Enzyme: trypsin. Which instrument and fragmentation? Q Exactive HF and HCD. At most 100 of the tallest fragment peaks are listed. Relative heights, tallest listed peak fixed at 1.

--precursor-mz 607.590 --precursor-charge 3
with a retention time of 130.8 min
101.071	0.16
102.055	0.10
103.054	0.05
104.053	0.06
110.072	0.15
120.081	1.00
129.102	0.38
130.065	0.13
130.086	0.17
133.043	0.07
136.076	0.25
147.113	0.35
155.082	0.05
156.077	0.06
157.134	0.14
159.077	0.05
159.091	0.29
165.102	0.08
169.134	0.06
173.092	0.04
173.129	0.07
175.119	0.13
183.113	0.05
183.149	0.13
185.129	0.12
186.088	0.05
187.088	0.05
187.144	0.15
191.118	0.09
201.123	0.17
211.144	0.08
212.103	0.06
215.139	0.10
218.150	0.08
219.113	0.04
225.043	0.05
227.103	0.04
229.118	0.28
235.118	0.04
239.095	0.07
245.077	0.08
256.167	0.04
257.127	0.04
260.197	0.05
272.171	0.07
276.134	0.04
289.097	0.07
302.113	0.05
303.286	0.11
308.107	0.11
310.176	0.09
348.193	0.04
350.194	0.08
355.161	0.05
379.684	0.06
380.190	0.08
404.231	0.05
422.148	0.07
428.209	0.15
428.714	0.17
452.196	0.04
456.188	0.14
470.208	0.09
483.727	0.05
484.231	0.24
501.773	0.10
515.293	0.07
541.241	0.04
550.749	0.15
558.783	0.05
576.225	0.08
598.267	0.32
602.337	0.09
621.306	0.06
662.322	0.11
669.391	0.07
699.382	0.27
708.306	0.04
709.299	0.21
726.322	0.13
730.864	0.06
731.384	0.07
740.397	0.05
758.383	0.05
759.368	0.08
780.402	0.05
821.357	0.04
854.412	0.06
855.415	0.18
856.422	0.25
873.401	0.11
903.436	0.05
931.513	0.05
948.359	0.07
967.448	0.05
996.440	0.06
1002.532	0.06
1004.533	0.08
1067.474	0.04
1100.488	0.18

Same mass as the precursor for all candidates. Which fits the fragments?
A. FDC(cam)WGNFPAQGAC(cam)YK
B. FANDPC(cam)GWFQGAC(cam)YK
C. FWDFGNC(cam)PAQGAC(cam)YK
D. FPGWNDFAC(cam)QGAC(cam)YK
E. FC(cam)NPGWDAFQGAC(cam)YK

E fits best.

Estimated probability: 0.99
Assignments:
101.071  Imm-Q
120.081  Imm-F
129.102  y1-18
130.086  y1-17
133.043  Imm-C(cam)
136.076  Imm-Y
147.113  y1
159.091  Imm-W
257.127  internal QGA
289.097  internal GAC(cam)
308.107  b2
310.176  y2
422.148  b3
452.196  y3-18
456.188  internal PGWD
470.208  y3
541.241  y4
576.225  b5
598.267  y5
709.299  y6-17
726.322  y6
873.401  y7
948.359  b8